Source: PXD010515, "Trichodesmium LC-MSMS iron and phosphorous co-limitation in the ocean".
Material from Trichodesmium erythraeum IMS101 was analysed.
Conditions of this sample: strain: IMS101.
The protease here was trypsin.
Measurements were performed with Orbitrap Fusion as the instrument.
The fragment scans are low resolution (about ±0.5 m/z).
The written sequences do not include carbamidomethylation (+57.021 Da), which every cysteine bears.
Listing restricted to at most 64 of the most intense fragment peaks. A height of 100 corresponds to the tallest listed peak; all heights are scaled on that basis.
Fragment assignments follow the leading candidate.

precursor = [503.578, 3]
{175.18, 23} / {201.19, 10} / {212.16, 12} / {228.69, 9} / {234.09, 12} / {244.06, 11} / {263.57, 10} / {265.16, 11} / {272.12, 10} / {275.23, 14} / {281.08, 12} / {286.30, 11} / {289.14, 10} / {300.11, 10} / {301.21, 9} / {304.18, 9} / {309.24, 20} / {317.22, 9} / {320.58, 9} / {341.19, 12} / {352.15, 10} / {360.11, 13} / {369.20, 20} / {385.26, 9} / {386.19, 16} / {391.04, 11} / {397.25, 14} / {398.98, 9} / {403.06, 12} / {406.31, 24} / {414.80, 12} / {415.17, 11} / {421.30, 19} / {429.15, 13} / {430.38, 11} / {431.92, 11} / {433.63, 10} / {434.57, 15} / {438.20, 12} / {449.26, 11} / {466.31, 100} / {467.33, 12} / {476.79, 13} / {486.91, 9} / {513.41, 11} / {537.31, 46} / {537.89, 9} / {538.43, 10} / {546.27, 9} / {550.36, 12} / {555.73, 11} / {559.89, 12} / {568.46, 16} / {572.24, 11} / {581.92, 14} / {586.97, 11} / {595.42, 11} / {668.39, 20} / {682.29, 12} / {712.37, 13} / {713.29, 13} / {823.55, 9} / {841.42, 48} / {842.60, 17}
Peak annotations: 175.18: y1, 272.12: y2, 369.20: y3, 421.30: b6(2+), 438.20: b3-NH3, 449.26: y4-NH3, 466.31: y4, 467.33: y4 M+1, 486.91: b7(2+), 537.31: y5, 668.39: y6, 712.37: b5, 841.42: b6, 842.60: b6 M+1
Possible identities:
  KYYEQEMAPPPR - confident
Modified residues: none; Formula: C68H101N17O20S; Theoretical neutral mass: 1507.7129 Da; Bonds covered: 7 of 11; Protein match: PRC-barrel (Tery_1550, Q115J4); Neutral mass: 1507.712 Da